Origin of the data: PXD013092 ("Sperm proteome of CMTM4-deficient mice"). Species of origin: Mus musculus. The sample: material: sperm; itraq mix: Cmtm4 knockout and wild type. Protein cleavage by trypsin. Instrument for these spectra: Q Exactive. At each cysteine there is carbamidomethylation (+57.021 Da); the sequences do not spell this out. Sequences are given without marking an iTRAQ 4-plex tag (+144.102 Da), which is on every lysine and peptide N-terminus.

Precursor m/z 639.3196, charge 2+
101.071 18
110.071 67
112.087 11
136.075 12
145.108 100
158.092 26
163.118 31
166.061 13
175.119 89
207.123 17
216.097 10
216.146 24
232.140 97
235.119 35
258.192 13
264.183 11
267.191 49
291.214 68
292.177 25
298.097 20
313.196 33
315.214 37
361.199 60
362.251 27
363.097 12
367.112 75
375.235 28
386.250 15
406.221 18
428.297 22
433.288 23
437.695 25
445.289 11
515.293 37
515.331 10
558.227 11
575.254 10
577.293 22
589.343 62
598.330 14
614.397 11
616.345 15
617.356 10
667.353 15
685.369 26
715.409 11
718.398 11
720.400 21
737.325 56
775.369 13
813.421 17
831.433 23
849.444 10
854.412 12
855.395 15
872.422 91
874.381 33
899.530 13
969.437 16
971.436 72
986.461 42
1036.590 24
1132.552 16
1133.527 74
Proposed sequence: FNPSLNNDGR (confidence 0.99)
PTMs: only the fixed ones
Precursor error: -2.8 ppm
Matched intensity: 30%
Backbone bonds with an ion: 6 of 9
Taxon: Mus musculus
Observed mass: 1276.625 Da
Marked peaks:
mz,ion
112.087,imm R-NH3
145.108,intact tag
158.092,y_1-NH3
175.119,y_1
232.140,y_2
264.183,a_1
292.177,b_1
406.221,b_2
558.227,y_5-NH3
575.254,y_5
775.369,y_7
854.412,y_8-H2O
855.395,y_8-NH3
872.422,y_8
969.437,y_9-NH3
986.461,y_9